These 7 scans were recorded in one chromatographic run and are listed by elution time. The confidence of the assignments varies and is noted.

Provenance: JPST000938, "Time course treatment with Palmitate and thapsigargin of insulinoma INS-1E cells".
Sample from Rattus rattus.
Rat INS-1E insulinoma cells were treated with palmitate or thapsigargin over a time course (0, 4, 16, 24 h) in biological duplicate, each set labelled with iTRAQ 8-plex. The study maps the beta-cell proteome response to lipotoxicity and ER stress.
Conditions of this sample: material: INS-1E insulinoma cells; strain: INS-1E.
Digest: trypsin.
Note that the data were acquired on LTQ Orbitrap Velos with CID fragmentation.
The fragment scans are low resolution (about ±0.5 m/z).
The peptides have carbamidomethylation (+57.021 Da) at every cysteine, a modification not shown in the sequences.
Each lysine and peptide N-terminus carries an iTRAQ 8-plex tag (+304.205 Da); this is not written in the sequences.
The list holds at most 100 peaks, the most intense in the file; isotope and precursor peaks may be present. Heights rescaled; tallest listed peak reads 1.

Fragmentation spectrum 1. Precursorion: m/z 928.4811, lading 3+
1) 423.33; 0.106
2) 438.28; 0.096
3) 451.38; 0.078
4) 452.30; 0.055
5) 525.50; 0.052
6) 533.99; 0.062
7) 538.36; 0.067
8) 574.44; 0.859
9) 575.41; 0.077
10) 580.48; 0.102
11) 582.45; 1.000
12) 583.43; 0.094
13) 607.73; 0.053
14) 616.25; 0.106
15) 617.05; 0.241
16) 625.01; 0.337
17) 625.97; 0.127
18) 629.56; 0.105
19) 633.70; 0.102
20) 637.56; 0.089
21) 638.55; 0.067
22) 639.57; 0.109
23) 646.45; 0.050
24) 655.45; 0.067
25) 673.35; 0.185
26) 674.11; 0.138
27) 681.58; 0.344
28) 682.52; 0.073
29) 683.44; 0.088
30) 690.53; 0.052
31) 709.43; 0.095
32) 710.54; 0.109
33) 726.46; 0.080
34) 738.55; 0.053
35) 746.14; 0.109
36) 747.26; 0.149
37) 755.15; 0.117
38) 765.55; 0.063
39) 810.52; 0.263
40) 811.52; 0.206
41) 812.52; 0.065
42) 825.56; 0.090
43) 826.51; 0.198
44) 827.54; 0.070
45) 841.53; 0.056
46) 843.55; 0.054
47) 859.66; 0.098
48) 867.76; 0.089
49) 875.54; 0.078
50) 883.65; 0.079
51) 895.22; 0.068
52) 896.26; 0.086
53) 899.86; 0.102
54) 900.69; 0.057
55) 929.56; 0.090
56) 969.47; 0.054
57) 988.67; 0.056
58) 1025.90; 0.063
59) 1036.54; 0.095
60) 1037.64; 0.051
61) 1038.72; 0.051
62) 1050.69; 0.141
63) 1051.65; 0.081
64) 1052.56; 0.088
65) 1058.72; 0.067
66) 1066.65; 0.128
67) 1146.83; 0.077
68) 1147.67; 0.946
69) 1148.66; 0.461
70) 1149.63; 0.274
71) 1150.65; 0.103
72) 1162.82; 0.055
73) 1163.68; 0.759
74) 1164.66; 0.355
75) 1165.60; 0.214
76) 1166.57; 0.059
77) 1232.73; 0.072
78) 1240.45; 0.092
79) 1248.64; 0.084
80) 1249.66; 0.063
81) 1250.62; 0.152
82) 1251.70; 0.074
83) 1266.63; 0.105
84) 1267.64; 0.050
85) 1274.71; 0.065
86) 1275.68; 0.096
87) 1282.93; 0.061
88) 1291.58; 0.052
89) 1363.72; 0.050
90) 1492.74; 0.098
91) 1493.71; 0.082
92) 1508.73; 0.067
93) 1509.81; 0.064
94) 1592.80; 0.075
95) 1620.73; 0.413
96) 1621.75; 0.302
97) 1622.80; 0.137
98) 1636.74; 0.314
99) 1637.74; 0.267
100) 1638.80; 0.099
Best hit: not identified
Observed mass: 2782.421 Da

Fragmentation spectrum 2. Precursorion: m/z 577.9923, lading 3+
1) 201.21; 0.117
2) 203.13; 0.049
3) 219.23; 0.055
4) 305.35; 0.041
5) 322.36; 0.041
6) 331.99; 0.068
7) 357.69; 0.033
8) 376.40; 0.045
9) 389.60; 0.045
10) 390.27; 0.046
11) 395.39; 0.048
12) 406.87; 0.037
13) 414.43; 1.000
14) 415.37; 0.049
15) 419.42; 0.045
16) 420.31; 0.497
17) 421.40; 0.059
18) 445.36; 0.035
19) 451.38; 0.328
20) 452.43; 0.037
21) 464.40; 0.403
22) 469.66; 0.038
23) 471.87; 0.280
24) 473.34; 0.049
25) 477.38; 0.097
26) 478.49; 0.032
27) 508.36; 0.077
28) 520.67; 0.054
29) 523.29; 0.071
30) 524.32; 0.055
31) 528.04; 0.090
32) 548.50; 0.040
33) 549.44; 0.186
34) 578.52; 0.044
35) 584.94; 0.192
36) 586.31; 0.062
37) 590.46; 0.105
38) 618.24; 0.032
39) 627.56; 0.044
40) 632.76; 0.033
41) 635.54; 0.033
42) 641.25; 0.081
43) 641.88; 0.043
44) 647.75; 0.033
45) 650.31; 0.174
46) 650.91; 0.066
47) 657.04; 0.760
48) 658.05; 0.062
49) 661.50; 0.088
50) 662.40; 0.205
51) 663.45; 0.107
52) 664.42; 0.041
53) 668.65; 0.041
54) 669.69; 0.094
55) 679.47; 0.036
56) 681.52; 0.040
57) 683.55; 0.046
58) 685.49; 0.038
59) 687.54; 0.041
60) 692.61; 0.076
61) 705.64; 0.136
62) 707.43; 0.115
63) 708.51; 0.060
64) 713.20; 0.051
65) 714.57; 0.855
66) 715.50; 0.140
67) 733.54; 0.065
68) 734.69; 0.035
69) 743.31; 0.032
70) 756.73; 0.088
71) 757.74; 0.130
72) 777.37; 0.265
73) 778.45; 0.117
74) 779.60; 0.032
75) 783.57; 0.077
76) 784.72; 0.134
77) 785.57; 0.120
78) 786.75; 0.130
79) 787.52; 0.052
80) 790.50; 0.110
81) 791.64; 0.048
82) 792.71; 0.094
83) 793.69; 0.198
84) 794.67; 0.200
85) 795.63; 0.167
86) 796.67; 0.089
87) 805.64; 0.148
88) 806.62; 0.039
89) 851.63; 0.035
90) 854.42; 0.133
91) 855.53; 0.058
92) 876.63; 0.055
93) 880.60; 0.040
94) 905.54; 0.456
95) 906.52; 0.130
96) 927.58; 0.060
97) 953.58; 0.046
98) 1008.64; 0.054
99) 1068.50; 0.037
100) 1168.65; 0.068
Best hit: DGLAEDLGALK plus a sodium ion in place of a proton (+21.982 Da), site not determined, 0.90
Observed mass: 1730.955 Da
Identified fragments: 451.38 -> y1, 635.54 -> y3, 692.61 -> y4, 805.64 -> y5, 471.87 -> y6^2, 657.04 -> y10^2, 420.31 -> b1, 477.38 -> b2, 590.46 -> b3, 661.50 -> b4, 790.50 -> b5, 927.58 -> b6, 464.40 -> b6^2, 549.44 -> b8^2, 1168.65 -> b9, 584.94 -> b9^2, 641.25 -> b10^2, 421.40 -> b1+i, 452.43 -> y1+i, 478.49 -> b2+i, 791.64 -> b5+i, 806.62 -> y5+i

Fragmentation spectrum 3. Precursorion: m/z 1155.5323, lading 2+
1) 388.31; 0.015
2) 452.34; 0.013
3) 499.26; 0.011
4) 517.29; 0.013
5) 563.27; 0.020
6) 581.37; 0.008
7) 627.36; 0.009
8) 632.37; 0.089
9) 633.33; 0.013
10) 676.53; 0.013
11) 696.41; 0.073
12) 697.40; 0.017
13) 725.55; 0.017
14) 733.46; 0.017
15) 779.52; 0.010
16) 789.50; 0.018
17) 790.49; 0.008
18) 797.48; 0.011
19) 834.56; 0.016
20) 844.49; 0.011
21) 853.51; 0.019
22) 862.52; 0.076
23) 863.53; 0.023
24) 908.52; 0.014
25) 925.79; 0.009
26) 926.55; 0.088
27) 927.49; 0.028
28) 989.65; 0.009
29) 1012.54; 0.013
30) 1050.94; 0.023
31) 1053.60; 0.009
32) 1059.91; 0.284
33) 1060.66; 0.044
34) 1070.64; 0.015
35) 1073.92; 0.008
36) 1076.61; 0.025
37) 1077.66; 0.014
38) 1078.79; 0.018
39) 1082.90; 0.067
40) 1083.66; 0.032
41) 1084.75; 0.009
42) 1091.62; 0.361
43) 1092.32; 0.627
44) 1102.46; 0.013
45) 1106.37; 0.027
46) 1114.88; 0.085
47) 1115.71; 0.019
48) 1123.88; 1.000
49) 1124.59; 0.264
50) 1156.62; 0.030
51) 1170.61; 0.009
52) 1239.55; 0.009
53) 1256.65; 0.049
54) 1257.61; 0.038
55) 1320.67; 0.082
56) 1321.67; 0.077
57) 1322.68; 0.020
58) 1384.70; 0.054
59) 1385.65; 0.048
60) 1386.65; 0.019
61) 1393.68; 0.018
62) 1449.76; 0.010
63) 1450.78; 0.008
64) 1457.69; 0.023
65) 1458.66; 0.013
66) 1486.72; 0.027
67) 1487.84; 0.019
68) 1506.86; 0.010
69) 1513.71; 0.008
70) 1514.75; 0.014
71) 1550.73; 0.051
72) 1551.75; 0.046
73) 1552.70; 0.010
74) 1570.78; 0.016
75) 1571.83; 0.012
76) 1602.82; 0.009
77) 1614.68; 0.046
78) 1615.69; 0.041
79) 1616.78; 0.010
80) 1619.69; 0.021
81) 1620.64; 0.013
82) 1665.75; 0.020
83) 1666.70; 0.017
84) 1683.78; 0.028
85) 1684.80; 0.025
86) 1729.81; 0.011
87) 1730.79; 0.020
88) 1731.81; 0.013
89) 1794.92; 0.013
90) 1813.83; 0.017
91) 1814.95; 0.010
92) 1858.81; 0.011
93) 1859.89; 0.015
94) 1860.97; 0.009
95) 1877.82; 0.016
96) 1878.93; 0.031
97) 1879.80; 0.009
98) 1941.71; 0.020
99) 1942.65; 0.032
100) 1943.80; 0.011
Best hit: M(ox)EDTEPFSAELLSAM(diox)MR, 0.45; alternatively M(ox)EDTEPFSAELLSAMM(diox)R, 0.40; alternatively something else, 0.15
The site of the modification is ambiguous.
Observed mass: 2309.050 Da
Identified fragments, taking the likeliest candidate: 1384.70 -> y12, 1614.68 -> y14, 696.41 -> b3, 926.55 -> b5, 1257.61 -> b8, 1457.69 -> b10, 1683.78 -> b12, 697.40 -> b3+i, 927.49 -> b5+i, 1385.65 -> y12+i, 1458.66 -> b10+i, 1615.69 -> y14+i, 1684.80 -> b12+i

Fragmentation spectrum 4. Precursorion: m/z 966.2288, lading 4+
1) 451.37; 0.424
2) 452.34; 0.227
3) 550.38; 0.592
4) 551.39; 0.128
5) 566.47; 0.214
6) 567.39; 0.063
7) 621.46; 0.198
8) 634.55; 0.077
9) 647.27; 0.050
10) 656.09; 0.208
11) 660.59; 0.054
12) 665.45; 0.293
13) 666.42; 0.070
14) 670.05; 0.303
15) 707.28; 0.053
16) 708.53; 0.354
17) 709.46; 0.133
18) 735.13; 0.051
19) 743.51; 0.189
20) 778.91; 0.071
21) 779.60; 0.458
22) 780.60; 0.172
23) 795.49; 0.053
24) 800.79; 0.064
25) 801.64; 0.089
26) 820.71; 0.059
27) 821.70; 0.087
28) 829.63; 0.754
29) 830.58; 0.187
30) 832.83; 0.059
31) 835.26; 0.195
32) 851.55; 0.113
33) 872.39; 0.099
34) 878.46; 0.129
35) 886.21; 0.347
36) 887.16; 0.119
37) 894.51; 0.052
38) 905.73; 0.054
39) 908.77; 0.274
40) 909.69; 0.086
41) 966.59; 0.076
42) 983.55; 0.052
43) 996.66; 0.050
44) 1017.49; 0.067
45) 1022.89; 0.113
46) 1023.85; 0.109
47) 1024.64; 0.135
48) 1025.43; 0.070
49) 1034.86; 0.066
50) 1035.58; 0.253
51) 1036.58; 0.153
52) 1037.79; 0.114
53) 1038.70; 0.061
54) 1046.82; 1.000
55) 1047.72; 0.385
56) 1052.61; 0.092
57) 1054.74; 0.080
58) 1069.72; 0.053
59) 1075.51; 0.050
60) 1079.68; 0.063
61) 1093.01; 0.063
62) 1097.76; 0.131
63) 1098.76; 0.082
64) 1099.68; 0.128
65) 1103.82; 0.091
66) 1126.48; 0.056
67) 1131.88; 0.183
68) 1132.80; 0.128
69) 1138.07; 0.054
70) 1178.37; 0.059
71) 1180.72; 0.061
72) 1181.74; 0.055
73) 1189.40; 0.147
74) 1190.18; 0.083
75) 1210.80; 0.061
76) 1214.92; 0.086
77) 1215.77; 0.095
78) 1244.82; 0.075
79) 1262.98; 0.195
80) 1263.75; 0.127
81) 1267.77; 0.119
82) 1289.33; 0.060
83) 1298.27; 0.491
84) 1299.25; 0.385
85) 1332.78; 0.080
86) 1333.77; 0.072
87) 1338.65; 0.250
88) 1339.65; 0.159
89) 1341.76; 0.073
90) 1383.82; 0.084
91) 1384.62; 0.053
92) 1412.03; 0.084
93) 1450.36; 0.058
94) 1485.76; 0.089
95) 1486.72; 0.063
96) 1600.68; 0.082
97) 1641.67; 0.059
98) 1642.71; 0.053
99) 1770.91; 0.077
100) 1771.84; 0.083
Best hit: FNVGEDCP(ox)VFDGLFEFCQLSTGGSVASAVK, 0.70; alternatively something else, 0.30
Observed mass: 3860.886 Da
Identified fragments: 451.37 -> y1, 550.38 -> y2, 621.46 -> y3, 708.53 -> y4, 779.60 -> y5, 878.46 -> y6, 1079.68 -> y9, 1180.72 -> y10, 1267.77 -> y11, 634.55 -> y11^2, 835.26 -> y14^2, 908.77 -> y15^2, 1046.82 -> y17^2, 1131.88 -> y19^2, 1189.40 -> y20^2, 1262.98 -> y21^2, 566.47 -> b2, 665.45 -> b3, 851.55 -> b5, 1126.48 -> b7, 1338.65 -> b9, 670.05 -> b9^2, 1485.76 -> b10, 743.51 -> b10^2, 1600.68 -> b11, 829.63 -> b12^2, 1770.91 -> b13, 886.21 -> b13^2, 1097.76 -> b16^2, 1298.27 -> b19^2, 1341.76 -> b20^2, 1289.33 -> b19-H2O^2, 1332.78 -> b20-H2O^2, 551.39 -> y2+i, 567.39 -> b2+i, 666.42 -> b3+i, 709.46 -> y4+i, 780.60 -> y5+i, 1181.74 -> y10+i, 1339.65 -> b9+i, 1486.72 -> b10+i, 1771.84 -> b13+i

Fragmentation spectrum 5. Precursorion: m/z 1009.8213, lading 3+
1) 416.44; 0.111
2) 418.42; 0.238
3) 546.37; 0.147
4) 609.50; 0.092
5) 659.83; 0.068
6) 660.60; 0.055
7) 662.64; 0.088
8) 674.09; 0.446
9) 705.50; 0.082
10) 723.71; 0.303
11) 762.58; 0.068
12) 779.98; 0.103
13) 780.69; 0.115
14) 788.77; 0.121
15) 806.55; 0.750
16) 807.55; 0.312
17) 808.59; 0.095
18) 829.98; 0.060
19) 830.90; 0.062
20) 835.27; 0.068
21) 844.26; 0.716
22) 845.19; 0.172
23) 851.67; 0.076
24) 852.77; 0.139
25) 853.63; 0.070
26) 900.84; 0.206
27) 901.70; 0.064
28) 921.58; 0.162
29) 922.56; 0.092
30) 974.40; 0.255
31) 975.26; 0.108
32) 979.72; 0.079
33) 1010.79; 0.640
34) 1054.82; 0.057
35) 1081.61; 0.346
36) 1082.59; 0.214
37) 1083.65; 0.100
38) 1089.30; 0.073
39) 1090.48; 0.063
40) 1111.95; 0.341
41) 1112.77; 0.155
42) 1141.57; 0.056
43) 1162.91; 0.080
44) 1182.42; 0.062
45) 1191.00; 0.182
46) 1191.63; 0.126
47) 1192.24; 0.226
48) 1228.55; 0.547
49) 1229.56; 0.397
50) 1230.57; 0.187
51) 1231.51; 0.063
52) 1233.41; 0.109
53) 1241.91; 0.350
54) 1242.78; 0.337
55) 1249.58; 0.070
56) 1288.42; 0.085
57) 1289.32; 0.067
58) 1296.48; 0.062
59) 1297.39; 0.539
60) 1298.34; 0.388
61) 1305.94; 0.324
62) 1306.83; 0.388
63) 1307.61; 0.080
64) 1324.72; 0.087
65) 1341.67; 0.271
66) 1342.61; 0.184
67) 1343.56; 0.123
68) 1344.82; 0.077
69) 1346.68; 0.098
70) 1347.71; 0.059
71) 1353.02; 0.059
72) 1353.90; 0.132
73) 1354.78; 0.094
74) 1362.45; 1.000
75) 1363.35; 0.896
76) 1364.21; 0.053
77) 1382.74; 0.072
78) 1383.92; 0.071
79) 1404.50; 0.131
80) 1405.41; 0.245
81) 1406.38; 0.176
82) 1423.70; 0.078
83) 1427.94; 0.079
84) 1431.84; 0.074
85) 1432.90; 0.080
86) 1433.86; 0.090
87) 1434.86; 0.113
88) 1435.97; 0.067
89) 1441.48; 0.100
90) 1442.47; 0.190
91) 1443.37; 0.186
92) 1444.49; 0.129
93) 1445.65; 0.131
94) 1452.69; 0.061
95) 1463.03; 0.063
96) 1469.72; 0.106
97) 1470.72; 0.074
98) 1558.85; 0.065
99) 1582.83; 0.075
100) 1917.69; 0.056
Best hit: LQTGFTENEVLQIFCDTCEAVAR with a sodium ion in place of a proton (+21.982 Da); the site is not settled, 0.90
Observed mass: 3026.442 Da
Identified fragments: 416.44 -> y4, 705.50 -> y6, 806.55 -> y7, 921.58 -> y8, 1081.61 -> y9, 1228.55 -> y10, 1341.67 -> y11, 1469.72 -> y12, 1582.83 -> y13, 1089.30 -> y18^2, 1191.00 -> y20^2, 1241.91 -> y21^2, 1305.94 -> y22^2, 418.42 -> b1, 546.37 -> b2, 851.67 -> b5, 609.50 -> b8^2, 1346.68 -> b9, 674.09 -> b9^2, 1445.65 -> b10, 723.71 -> b10^2, 1558.85 -> b11, 779.98 -> b11^2, 844.26 -> b12^2, 900.84 -> b13^2, 974.40 -> b14^2, 1111.95 -> b16^2, 1306.83 -> b19^2, 662.64 -> y11-H2O^2, 1452.69 -> y12-NH3, 835.27 -> b12-H2O^2, 1382.74 -> b21-H2O^2, 1233.41 -> b18-H2O^2 or y21-NH3^2, 807.55 -> y7+i, 922.56 -> y8+i, 1082.59 -> y9+i, 1229.56 -> y10+i, 1342.61 -> y11+i, 1347.71 -> b9+i, 1470.72 -> y12+i

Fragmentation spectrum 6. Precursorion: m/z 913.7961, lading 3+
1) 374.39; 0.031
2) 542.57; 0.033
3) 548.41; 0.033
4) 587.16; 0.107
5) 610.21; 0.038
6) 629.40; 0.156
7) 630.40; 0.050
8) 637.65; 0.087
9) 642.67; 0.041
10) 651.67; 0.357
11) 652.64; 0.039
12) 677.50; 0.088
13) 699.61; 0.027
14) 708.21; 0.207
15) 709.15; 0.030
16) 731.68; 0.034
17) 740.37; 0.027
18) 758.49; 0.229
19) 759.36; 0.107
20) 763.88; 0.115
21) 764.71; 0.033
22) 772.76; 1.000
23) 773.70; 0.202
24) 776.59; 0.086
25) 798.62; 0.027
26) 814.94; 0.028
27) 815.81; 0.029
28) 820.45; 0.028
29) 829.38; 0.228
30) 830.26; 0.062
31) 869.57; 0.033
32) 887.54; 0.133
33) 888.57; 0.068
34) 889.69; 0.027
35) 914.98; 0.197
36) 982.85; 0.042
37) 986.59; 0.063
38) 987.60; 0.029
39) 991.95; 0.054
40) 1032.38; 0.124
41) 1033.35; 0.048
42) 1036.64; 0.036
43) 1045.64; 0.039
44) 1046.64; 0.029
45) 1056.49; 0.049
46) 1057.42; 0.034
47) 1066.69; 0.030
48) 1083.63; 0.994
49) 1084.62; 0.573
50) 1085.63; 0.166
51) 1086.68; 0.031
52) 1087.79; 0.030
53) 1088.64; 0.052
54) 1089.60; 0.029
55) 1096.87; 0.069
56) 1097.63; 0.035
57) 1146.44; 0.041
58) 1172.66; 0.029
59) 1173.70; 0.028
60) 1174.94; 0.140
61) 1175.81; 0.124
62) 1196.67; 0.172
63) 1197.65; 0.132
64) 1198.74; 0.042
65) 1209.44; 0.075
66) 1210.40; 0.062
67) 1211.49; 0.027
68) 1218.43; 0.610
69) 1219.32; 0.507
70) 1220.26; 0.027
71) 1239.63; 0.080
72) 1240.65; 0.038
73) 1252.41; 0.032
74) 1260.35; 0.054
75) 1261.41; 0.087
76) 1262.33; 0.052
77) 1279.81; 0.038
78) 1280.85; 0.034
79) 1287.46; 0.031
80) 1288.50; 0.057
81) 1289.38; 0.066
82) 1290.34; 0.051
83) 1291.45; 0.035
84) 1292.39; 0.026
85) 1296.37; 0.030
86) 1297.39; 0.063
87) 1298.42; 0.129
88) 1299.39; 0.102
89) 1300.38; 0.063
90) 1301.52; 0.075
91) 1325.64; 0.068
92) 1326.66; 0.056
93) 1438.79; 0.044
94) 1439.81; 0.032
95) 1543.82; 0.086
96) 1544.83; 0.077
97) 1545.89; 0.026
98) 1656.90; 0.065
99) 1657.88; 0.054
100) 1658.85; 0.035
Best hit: SGVEVLFNELEIPVEEYSFGR plus a sodium ion in place of a proton (+21.982 Da), site not determined, 0.90
Observed mass: 2738.366 Da
Identified fragments: 629.40 -> y5, 758.49 -> y6, 887.54 -> y7, 986.59 -> y8, 1083.63 -> y9, 1196.67 -> y10, 1325.64 -> y11, 1438.79 -> y12, 1032.38 -> y17^2, 1174.94 -> y20^2, 548.41 -> b3, 677.50 -> b4, 776.59 -> b5, 1036.64 -> b7, 651.67 -> b9^2, 708.21 -> b10^2, 1543.82 -> b11, 772.76 -> b11^2, 1656.90 -> b12, 829.38 -> b12^2, 630.40 -> y5+i, 759.36 -> y6+i, 888.57 -> y7+i, 987.60 -> y8+i, 1084.62 -> y9+i, 1197.65 -> y10+i, 1326.66 -> y11+i, 1439.81 -> y12+i, 1544.83 -> b11+i, 1657.88 -> b12+i

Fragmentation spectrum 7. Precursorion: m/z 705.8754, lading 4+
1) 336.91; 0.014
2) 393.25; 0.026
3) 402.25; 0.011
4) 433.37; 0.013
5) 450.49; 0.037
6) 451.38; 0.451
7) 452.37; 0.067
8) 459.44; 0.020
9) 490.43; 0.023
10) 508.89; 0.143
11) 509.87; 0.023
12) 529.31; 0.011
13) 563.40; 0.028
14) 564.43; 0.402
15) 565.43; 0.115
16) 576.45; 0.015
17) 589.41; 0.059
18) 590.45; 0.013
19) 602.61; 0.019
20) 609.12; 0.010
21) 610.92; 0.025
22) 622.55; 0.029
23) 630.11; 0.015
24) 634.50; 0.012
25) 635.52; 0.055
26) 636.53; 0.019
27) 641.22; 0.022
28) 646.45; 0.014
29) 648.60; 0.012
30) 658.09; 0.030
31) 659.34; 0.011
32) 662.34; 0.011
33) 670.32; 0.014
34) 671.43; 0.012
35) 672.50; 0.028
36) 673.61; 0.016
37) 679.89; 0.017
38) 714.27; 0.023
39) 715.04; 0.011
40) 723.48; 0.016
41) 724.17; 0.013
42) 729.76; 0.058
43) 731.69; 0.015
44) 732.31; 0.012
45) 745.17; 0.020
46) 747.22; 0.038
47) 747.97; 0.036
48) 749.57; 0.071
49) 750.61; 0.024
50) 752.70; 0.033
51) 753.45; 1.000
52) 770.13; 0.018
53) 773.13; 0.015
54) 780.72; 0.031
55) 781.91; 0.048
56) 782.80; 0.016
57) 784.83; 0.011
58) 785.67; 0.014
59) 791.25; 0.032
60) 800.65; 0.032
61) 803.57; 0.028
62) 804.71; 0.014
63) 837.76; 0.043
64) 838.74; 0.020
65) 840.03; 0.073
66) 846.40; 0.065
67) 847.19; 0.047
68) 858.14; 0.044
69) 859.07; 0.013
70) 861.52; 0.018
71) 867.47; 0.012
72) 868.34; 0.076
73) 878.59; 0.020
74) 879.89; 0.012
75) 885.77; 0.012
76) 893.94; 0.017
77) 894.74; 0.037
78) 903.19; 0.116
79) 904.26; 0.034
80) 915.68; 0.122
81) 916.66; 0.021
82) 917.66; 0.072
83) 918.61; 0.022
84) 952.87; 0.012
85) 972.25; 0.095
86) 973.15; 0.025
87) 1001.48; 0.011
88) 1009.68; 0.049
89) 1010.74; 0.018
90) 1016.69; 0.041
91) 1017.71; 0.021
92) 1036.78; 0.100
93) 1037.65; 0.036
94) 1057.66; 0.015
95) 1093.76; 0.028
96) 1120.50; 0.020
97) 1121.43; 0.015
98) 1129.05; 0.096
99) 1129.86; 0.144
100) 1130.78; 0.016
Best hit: GAGVTLNVLEM(ox)TADDLENALK, carrying a sodium ion in place of a proton (+21.982 Da) at an undetermined site, 0.90
Observed mass: 2819.472 Da
Identified fragments: 451.38 -> y1, 564.43 -> y2, 635.52 -> y3, 749.57 -> y4, 878.59 -> y5, 781.91 -> y11^2, 903.19 -> y13^2, 1009.68 -> y15^2, 490.43 -> b3, 589.41 -> b4, 803.57 -> b6, 917.66 -> b7, 1016.69 -> b8, 508.89 -> b8^2, 1129.86 -> b9, 915.68 -> b15^2, 972.25 -> b16^2, 1036.78 -> b17^2, 1129.05 -> b19^2, 672.50 -> b5-H2O, 753.45 -> b12^2 or b19^3, 452.37 -> y1+i, 565.43 -> y2+i, 590.45 -> b4+i, 636.53 -> y3+i, 750.61 -> y4+i, 804.71 -> b6+i, 918.61 -> b7+i, 1017.71 -> b8+i, 1130.78 -> b9+i